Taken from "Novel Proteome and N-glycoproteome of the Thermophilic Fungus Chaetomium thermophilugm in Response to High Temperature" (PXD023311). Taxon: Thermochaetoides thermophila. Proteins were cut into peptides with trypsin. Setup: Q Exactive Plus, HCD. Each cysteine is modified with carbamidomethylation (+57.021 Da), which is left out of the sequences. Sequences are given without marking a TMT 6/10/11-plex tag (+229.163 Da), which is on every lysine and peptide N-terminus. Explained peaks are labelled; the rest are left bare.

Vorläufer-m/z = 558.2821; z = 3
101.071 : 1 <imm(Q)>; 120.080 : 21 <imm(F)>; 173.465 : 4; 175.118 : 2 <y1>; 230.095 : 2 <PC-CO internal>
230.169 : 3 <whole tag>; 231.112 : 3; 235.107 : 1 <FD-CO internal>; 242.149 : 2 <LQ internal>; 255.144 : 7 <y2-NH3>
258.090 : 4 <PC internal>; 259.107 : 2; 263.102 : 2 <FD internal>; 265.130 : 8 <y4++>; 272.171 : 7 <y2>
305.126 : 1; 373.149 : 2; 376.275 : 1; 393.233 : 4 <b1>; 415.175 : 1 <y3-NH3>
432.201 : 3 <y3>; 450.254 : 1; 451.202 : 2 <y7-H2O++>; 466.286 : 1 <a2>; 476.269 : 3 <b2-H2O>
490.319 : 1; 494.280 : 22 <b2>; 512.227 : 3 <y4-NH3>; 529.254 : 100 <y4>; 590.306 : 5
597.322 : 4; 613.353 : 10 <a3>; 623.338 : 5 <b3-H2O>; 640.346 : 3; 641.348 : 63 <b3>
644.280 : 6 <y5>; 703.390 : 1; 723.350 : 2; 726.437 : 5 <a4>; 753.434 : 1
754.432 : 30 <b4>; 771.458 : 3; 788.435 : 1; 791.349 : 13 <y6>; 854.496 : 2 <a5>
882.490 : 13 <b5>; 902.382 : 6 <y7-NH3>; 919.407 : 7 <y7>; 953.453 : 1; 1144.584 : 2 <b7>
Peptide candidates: {"YTFLQFDPCPR": "99%"}
Mods: only the fixed ones; Calculated monoisotopic mass: 1671.8282 Da; Intensity explained: 91%; Bonds covered: 10 of 10; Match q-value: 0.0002; Observed mass: 1671.824 Da; Order taken from the database: none